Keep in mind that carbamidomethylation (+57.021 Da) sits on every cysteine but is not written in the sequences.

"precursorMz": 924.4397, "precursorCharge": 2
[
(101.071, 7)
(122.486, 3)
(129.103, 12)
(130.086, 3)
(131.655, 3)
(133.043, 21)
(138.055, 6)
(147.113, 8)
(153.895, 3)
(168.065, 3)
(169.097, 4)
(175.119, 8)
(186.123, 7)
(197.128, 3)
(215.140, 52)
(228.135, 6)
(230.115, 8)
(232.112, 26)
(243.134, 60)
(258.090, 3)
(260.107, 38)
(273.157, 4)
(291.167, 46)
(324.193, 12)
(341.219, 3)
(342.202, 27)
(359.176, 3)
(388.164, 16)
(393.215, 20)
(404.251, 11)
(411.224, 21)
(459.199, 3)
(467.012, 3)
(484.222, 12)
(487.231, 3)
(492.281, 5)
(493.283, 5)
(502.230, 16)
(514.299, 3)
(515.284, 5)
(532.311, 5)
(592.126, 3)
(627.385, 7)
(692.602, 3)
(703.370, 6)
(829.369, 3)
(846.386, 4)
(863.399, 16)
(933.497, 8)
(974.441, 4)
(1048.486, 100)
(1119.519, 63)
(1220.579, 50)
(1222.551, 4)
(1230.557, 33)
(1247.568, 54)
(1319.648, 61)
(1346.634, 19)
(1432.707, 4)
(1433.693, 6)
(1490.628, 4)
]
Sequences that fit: {"EIVCVQAGQCGNQIGSK": "secure"}
Calculated monoisotopic mass: 1846.8666 Da
Bond coverage: 12 of 16
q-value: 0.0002
Protein: Tubulin beta chain (TB927.1.2330, Q4GYY6)
Location: 3-19
Protein's organism: Trypanosoma brucei
Residues whose order the peaks leave open: E1-I2, G8-Q9, G11-N12, G15-S16
Fragment assignments: Imm-Q 101.071; y1-H2O 129.103; y1-NH3 130.086; Imm-C(cam) 133.043; y1 147.113; a2 215.140; VQ internal 228.135; VC-CO internal 232.112; b2 243.134; VC internal 260.107; y3-H2O 273.157; y3 291.167; b3-H2O 324.193; b3 342.202; VCV internal 359.176; CVQ internal 388.164; y4 404.251; CVQA internal 459.199; b4-H2O 484.222; y9-H2O^2 487.231; b4 502.230; y5-H2O 514.299; y5-NH3 515.284; y5 532.311; y7 703.370; y8-NH3 846.386; y8 863.399; y9-NH3 974.441; y10 1048.486; y11 1119.519; y12-NH3 1230.557; y12 1247.568; y13 1346.634

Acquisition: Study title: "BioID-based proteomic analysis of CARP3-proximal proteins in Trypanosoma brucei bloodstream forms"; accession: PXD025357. Derived from Trypanosoma brucei. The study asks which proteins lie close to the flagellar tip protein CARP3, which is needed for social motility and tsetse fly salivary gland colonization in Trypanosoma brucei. Sample details: material: cells; time: bloodstream form. Cleaved with trypsin. Data were collected on Q Exactive. Processing: isotope clusters collapsed and converted to charge 1; other peaks left as measured.